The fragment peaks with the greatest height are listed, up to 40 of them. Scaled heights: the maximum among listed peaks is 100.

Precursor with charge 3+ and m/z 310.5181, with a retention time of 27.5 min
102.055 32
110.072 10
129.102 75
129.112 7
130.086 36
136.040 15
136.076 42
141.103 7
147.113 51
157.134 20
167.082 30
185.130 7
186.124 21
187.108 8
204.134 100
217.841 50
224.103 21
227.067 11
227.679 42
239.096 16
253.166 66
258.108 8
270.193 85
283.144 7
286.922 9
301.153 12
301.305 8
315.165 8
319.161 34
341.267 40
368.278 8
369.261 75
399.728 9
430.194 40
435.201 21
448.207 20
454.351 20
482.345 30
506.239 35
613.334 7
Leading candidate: LRVLEDGK
Probability correct: 99%
PTMs: none
Calculated mass: 928.5342 Da
Explained intensity: 67%
Cleavages seen: 6 of 7
Precursor neutral mass: 928.532 Da
Residues whose order the peaks leave open: L1-R2
Explained peaks:
m/z 147.113: y1
m/z 204.134: y2
m/z 319.161: y3
m/z 448.207: y4
m/z 270.193: b2
m/z 369.261: b3
m/z 482.345: b4
m/z 129.102: y1-H2O
m/z 130.086: y1-NH3
m/z 186.124: y2-H2O
m/z 187.108: y2-NH3
m/z 301.153: y3-H2O
m/z 430.194: y4-H2O
m/z 399.728: y7-H2O(2+)
m/z 253.166: b2-NH3
m/z 341.267: a3
m/z 454.351: a4
m/z 102.055: Imm-E
m/z 129.112: Imm-R

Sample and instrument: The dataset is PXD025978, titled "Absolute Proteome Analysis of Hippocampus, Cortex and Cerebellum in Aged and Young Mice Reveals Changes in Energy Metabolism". This one is from Mus musculus. Experimental condition: strain: C57BL/10J; extract: SDS lysate, MED FASP LysC and trypsin digest. Protease: trypsin. Peptides were fragmented with HCD and the spectra were recorded on Q Exactive HF.